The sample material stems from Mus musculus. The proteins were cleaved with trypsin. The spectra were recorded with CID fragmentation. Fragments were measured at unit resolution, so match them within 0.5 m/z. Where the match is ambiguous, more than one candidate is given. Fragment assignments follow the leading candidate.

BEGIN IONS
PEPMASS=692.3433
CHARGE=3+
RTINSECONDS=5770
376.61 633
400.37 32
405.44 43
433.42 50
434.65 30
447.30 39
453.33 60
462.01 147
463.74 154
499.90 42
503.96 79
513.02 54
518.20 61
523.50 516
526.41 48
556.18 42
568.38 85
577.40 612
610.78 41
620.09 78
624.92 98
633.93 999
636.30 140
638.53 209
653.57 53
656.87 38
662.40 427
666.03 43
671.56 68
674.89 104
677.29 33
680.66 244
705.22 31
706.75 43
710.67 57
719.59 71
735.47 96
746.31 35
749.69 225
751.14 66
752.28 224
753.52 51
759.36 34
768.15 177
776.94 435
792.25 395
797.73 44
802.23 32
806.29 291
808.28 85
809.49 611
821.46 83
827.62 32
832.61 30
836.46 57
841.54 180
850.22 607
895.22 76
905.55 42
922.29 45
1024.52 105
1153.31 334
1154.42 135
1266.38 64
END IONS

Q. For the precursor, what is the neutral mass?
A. Neutral mass = 3 × (m/z − 1.00728) = 2074.008 Da.

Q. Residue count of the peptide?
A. A total of 14 residues.

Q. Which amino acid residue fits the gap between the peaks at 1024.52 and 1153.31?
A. The gap amounts to 128.79; the matching residue is glutamate (E) at residue mass 129.04.

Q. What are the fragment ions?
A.
523.50 y(2)
638.53 y(3)
752.28 y(4)
809.49 y(5)
462.01 y(6)++
526.41 y(7)++
636.30 b(3)
808.28 b(5)
1024.52 b(7)
513.02 b(7)++
1153.31 b(8)
577.40 b(8)++
633.93 b(9)++
662.40 b(10)++
719.59 b(11)++
776.94 b(12)++
850.22 b(13)++
735.47 y(4)-NH3
905.55 y(6)-NH3
568.38 b(8)-H2O++
624.92 b(9)-H2O++
768.15 b(12)-H2O++
841.54 b(13)-H2O++
1154.42 b(8) isotope

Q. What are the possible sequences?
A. (tmt)-C(cam)FVDGSEEIGNDFK(tmt) (secure, 99%)

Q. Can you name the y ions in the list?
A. y2, y3, y4, y5, y6 and y7.

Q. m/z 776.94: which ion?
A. The annotation at m/z 776.94 is b(12)++, which stands for the first 12 residues (CFVDGSEEIGND), charge 2+.

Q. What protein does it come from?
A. Coxsackievirus and adenovirus receptor homolog (Cxadr, P97792), residues 146 to 159.